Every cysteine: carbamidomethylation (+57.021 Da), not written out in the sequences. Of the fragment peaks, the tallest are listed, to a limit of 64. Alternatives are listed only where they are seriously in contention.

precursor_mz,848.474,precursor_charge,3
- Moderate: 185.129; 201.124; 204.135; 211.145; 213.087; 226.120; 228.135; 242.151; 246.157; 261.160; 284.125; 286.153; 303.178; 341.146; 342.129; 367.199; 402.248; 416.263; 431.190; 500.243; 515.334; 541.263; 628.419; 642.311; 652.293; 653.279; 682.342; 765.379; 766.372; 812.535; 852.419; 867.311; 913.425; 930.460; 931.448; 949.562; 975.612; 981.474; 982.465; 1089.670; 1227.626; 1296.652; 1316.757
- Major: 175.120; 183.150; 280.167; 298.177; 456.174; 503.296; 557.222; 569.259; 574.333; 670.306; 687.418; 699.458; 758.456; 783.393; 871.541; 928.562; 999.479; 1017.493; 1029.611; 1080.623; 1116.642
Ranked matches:
1. TPDENIIFSPLSISTGLALASLGAR [0.90]
Mods: none; Calculated mass: 2542.3643 Da; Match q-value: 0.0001; From protein: Serpin family A member 3 (SERPINA3, H0WD53); Protein positions: 67-91; Measured neutral mass: 2542.400 Da
Fragment assignments: y1 175.12, int. PL-CO 183.15, int. LA 185.13, int. LS 201.12, int. PL 211.15, int. PD 213.09, int. NI 228.14, int. GLA 242.15, y2 246.16, int. IF 261.16, int. SPL-H2O 280.17, y3-NH3 286.15, int. SPL 298.18, y3 303.18, int. PDE 342.13, y4 416.26, int. PDEN 456.17, y5 503.30, b5 557.22, int. PDENI 569.26, y6 574.33, a6 642.31, b6-H2O 652.29, b6-NH3 653.28, b6 670.31, int. PDENII 682.34, y7 687.42, y8 758.46, b7-H2O 765.38, b7-NH3 766.37, b7 783.39, y9 871.54, y10 928.56, b8 930.46, b9-H2O 999.48, b9 1017.49, y11 1029.61, y12 1116.64, b11 1227.63, b12-H2O 1296.65, y14 1316.76

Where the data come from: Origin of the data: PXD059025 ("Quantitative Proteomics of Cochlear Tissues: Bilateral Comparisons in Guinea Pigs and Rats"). Species listed for the study: Rattus norvegicus and Cavia porcellus. Sample conditions: run type: fraction series; material: cochlea (whole tissue); health: healthy; extract: SDS-PAGE in-gel trypsin digest; fraction: gel slice 4. Digestion enzyme: trypsin. Which instrument and fragmentation? Q Exactive and HCD.